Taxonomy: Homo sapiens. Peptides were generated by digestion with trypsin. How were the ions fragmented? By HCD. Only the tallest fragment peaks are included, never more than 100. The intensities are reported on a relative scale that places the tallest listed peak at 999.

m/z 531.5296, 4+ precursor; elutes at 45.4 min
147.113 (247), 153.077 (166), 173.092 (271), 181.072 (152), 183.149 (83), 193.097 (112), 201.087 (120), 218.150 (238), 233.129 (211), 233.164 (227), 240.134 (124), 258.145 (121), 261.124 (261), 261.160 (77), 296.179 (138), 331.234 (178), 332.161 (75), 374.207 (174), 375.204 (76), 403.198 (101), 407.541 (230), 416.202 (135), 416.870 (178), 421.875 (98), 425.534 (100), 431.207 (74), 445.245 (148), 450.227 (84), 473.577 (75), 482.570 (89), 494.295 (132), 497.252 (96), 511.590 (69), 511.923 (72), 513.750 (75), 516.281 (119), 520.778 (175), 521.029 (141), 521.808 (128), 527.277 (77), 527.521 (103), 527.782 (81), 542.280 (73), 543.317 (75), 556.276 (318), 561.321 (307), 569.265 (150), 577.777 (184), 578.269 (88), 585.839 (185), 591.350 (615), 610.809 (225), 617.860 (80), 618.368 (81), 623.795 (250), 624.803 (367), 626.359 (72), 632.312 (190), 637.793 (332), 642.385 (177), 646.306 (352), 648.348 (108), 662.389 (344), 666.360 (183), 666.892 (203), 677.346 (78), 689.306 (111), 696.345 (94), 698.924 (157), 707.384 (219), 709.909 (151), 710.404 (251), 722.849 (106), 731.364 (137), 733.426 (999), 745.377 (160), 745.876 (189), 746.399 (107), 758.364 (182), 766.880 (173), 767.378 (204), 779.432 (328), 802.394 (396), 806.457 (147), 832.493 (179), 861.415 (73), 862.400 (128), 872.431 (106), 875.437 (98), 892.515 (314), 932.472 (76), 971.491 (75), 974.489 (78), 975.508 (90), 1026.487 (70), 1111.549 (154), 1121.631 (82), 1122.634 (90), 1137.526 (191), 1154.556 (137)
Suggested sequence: [+43.0058]-HIYREHFQHVAAPYIAK
Confidence in the match: confident
Calculated mass: 2122.0861 Da; Precursor mass error: +1.5 ppm; Intensity explained: 41%; Species: Homo sapiens; Neutral mass: 2122.089 Da; Residues the ladder does not order: I2-F7
Annotation:
y1+ 147.11
a1+ 153.08
b1+ 181.07
y2+ 218.15
AAP internal 240.13
y5++ 296.18
y3+ 331.23
APY internal 332.16
PYI internal 374.21
AAPY internal 403.20
b9+++ 431.21
APYI internal 445.25
y4+ 494.30
b12+++ 511.59
b12+++ M+1 511.92
b7++ 513.75
precursor-NH3++++ 527.28
b8-NH3++ 569.27
b8++ 577.78
y5+ 591.35
b9-NH3++ 637.79
b9++ 646.31
y16+++ 648.35
y6+ 662.39
b11-NH3++ 722.85
b11++ 731.36
y7+ 733.43
b12-NH3++ 758.36
b12++ 766.88
b12++ M+1 767.38
y8+ 832.49
b6-H2O+ 861.42
b6-NH3+ 862.40
b7+ 1026.49
b8-NH3+ 1137.53
b8+ 1154.56